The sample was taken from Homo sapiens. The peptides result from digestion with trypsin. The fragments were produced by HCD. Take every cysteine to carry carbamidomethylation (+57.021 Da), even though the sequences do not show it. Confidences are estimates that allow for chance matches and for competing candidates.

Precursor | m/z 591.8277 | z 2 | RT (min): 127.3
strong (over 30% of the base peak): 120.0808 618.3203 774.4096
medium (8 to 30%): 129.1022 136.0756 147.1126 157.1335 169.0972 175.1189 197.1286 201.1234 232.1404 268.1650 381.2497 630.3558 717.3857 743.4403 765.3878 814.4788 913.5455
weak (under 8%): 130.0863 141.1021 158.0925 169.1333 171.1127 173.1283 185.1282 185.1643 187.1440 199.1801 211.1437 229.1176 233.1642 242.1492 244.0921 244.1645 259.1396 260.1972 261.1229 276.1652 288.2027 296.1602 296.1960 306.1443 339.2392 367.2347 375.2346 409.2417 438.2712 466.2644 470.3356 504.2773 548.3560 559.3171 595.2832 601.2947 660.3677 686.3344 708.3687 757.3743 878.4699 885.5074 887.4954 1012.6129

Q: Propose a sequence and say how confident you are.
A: (pyro)-QLAIGVNEVTR - 0.99

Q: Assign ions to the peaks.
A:
157.1335	internal-LA-CO
158.0925	y1-NH3
171.1127	internal-IG
173.1283	internal-VT-CO
175.1189	y1
185.1282	internal-LA
197.1286	a2
201.1234	internal-VT
229.1176	internal-EV
242.1492	internal-AIG
244.0921	internal-NE
259.1396	y2-NH3
268.1650	a3
276.1652	y2
296.1602	b3
375.2346	y3
381.2497	a4
409.2417	b4
438.2712	a5
466.2644	b5
504.2773	y4
601.2947	y5-NH3
618.3203	y5
717.3857	y6
774.4096	y7
887.4954	y8

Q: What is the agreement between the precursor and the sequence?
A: The m/z should be 591.8275 in theory, so the error is +0.3 ppm.

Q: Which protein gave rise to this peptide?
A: Ribonuclease P protein subunit p38 (RPP38, P78345), residues 112 to 122.

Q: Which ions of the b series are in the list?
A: b3, b4 and b5.